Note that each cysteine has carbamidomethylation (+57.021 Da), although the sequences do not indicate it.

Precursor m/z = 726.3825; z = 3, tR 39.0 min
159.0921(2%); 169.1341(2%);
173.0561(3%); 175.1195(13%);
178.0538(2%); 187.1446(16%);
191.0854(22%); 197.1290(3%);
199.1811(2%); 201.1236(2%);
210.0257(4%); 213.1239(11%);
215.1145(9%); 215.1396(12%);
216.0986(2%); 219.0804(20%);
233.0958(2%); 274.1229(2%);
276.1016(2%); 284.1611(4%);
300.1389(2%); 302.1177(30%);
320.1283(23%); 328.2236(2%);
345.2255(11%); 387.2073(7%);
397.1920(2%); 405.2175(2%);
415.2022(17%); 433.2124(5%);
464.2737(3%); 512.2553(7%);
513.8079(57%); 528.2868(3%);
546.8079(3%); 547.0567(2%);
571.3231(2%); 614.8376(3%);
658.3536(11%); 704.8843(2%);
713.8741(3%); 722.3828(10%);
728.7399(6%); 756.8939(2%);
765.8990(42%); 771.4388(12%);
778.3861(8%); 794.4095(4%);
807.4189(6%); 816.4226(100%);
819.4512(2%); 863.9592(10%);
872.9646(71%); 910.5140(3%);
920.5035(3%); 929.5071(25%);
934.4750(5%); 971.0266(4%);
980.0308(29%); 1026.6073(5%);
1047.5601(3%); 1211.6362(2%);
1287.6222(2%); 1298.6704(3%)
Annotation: 816.4226: y15^2; 872.9646: y16^2; 513.8079: y9^2; 765.8990: y14^2; 302.1177: b3-H2O; 980.0308: y18^2; 929.5071: y17^2; 320.1283: b3; 191.0854: a2; 219.0804: b2; 415.2022: b4-H2O; 187.1446: int(TL-CO); 175.1195: y1; 771.4388: y7; 215.1396: int(TL); 658.3536: y12^2; 345.2255: y3; 863.9592: y16-H2O^2; 722.3828: y13^2; 807.4189: y15-H2O^2; 433.2124: b4; 1026.6073: y9; 971.0266: y18-H2O^2; 713.8741: y13-NH3^2; 614.8376: y11^2; 464.2737: y8^2; 528.2868: b5-H2O; 1298.6704: y12-NH3; 197.1290: int(TL-H2O); 920.5035: y17-H2O^2; 910.5140: y8-NH3; 405.2175: a4; 756.8939: y14-H2O^2; 328.2236: int(TLL); 216.0986: int(SQ); 571.3231: y10^2; 1211.6362: y11-NH3; 233.0958: int(MT); 201.1236: int(LS)
Best match: SMTLLTSQSSDVRPLSEGIR - secure, 99%
Mods: none
Elemental formula: C90H157N27O33S
Calculated mass: 2176.1158 Da
Precursor mass error: +4.5 ppm
Matched intensity: 86%
Source protein: Probable cytosol aminopeptidase (pepA, A0A0S4KS88)
Protein positions: 159-178
Protein's organism: Candidatus Nitrospira
Neutral mass: 2176.126 Da
Order taken from the database: S1-M2, P14-E17, G18-I19

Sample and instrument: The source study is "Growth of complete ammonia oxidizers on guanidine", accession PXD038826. Source organism: Candidatus Nitrospira inopinata. The proteins were cleaved with trypsin. These are HCD spectra acquired on Q Exactive HF.